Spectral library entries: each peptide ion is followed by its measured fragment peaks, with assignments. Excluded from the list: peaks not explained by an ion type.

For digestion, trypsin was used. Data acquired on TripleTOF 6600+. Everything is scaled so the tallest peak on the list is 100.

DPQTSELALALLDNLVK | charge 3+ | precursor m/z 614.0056
228.134 9 NL internal
246.182 9 y2+
473.314 20 y4+
588.336 30 y5+
656.325 10 PQTSEL internal
658.274 40 b6+
701.416 100 y6+
753.332 20 b7-H2O+
771.360 21 b7+
814.512 53 y7+
824.393 20 b8-H2O+
842.396 90 b8+
955.476 40 b9+
998.631 20 y9+
1026.506 30 b10+
1069.688 11 y10+
Confidence in the match: 98%

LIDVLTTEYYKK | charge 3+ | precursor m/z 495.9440
129.104 6 y1-H2O+
136.076 7 Imm-Y
185.165 29 VL-CO internal
199.182 73 a2+
213.160 22 VL internal
227.178 29 b2+
328.188 12 IDV internal
342.201 7 b3+
429.233 6 DVLT internal
438.276 6 y3+
441.271 12 b4+
490.264 7 parent-NH3+++
601.335 10 y4+
621.322 13 y10-H2O++
730.377 15 y5+
831.423 33 y6+
914.453 3 y7-H2O+
932.471 47 y7+
1045.558 18 y8+
1144.621 13 y9+
1259.657 100 y10+
1372.728 34 y11+
Confidence in the match: 99%

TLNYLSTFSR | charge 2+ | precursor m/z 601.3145
187.147 36 a2+
215.137 16 b2+
262.155 10 y2+
329.185 21 b3+
475.218 10 b4-NH3+
592.313 26 parent-H2O++
592.804 10 parent-NH3++
597.304 83 y5+
710.386 41 y6+
873.448 21 y7+
987.486 100 y8+
Confidence in the match: 99%

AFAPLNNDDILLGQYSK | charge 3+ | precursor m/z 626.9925
120.079 10 Imm-F
136.076 6 Imm-Y
191.118 19 a2+
219.112 24 b2+
234.146 13 y2+
290.147 10 b3+
397.210 12 y3+
439.225 3 PLNN internal
500.288 6 b5+
525.271 5 y4+
564.274 4 y5-H2O+
565.269 4 y5-NH3+
582.286 100 y5+
669.286 27 PLNNDD internal
695.375 88 y6+
808.452 38 y7+
921.535 4 y8+
958.422 13 b9+
1036.571 6 y9+
1054.503 6 b10-NH3+
1071.507 16 b10+
1184.580 4 b11+
Confidence in the match: 99%